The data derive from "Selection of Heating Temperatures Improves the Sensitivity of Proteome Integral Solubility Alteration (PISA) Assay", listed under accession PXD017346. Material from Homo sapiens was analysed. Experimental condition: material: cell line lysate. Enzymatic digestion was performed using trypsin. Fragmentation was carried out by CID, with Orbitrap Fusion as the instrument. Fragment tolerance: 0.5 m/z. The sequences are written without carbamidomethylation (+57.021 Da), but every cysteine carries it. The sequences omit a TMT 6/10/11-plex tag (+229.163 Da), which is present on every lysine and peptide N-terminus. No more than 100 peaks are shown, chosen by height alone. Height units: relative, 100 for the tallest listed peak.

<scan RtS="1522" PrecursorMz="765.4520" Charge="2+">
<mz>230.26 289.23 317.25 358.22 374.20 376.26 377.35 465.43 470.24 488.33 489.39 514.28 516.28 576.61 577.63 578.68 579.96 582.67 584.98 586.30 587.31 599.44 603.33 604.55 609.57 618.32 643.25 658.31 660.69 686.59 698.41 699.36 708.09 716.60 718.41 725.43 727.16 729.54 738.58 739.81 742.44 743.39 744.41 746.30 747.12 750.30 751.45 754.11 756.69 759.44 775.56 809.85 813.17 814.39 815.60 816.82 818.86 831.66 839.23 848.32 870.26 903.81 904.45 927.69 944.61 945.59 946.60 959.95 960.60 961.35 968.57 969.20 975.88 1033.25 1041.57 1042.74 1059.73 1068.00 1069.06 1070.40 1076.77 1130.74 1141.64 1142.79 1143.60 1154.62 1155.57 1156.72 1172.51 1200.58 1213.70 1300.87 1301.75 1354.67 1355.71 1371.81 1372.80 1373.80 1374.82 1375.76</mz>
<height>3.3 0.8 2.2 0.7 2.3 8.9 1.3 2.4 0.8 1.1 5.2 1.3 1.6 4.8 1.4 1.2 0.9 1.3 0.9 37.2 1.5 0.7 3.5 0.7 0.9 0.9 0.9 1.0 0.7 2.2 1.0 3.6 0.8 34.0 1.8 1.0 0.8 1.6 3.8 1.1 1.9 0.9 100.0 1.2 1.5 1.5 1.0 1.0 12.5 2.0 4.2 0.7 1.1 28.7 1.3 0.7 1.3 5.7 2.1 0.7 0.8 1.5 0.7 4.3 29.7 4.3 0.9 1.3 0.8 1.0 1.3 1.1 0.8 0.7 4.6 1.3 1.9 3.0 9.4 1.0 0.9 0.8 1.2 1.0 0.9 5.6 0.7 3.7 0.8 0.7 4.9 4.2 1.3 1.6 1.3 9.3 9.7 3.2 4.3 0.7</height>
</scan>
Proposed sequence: SGPDLDLNLK [firm]
Mods: only the fixed ones
Monoisotopic mass: 1528.8867 Da
Matched intensity: 46%
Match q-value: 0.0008
Protein's organism: Homo sapiens
Measured neutral mass: 1528.889 Da
What each peak is: b1 at 317.25; b2 at 374.20; y1 at 376.26; y1 isotope at 377.35; y2 at 489.39; b4 at 586.30; b4 isotope at 587.31; y3 at 603.33; b5 at 699.36; y4 at 716.60; precursor-H2O 2+ at 756.69; b6 at 814.39; y5 at 831.66; y6 at 944.61; y6 isotope at 945.59; b8 at 1041.57; b8 isotope at 1042.74; b9 at 1154.62; b9 isotope at 1155.57; y8 at 1156.72; y9 at 1213.70